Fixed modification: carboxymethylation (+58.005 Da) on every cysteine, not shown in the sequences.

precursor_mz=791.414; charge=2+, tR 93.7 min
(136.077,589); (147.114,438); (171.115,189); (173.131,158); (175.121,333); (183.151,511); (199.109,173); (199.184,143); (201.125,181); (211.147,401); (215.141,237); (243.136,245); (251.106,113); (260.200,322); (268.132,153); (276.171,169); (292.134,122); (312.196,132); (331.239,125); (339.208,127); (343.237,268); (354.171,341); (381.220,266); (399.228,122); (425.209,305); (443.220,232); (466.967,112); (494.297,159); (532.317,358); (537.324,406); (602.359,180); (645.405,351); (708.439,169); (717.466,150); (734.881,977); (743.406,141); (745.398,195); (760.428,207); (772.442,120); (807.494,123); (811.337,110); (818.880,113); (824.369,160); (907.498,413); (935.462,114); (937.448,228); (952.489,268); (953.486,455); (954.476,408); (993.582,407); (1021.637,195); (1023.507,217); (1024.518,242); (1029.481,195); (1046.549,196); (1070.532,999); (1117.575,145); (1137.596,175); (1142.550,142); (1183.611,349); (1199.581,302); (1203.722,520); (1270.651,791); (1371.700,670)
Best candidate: LPTSIM[Dioxidation]FDISNALK
How sure: 0.90
Next best: none
Molecular formula: C70H116N16O23S
Intensity explained: 48%
Backbone bonds with an ion: 12 of 13
Precursor neutral mass: 1580.813 Da
Order not shown by the fragments: S10-N11
Peak annotations: y1 at 147.114, internal-PT-CO at 171.115, internal-SI-CO at 173.131, a2 at 183.151, internal-PT at 199.109, internal-SI at 201.125, b2 at 211.147, y2 at 260.200, b3 at 312.196, y3 at 331.239, b4-H2O at 381.220, b4 at 399.228, y5 at 532.317, y6 at 645.405, y13^2 at 734.881, y7-NH3 at 743.406, y7 at 760.428, y8 at 907.498, b8 at 937.448, y9 at 1070.532, y10 at 1183.611, y11 at 1270.651, y12 at 1371.700

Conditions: This sample is of Sus scrofa origin. Recorded for this sample: material: small intestinal submucosa; treatment: decellularized (commercial). Digestion was done with trypsin. Spectra from Orbitrap Fusion.